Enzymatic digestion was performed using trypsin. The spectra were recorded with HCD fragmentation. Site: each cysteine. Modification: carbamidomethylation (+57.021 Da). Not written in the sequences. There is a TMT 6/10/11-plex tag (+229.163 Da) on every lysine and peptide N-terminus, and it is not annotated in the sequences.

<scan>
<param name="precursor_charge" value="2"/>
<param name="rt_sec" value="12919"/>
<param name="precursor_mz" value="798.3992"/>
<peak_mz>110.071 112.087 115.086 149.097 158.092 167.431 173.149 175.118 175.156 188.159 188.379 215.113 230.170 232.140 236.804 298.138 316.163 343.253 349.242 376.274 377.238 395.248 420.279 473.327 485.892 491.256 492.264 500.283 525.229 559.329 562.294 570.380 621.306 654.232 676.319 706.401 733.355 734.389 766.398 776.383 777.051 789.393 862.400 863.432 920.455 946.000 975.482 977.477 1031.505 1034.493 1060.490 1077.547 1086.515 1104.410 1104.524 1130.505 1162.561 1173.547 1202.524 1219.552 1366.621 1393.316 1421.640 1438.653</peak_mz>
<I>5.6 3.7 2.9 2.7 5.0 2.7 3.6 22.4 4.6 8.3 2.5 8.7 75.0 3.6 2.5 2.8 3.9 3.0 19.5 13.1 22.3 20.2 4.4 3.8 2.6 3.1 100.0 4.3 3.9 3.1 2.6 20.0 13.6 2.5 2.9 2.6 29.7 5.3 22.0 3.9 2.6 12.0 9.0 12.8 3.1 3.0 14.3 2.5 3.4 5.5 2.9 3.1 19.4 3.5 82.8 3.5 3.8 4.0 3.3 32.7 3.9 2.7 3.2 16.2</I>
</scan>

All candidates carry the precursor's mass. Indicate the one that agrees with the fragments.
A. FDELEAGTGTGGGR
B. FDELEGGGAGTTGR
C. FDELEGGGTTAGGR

B; FDELEGGGAGTTGR.

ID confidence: 99%
Assignments: 492.26 = b2+; 1104.52 = y12+; 230.17 = tag ion; 1219.55 = y13+; 733.36 = y9+; 175.12 = y1+; 377.24 = b1+; 349.24 = a1+; 1086.52 = y12-H2O+; 975.48 = y11+; 621.31 = b3+; 863.43 = b5+; 789.39 = prec-H2O++; 862.40 = y10+; 215.11 = y2-NH3+; 1034.49 = b8+; 734.39 = b4+; 158.09 = y1-NH3+; 316.16 = y3-NH3+; 1162.56 = b10+; 112.09 = imm R-NH3; 232.14 = y2+; 1202.52 = y13-NH3+; 491.26 = y5+; 920.46 = b6+; 562.29 = y6+; 977.48 = b7+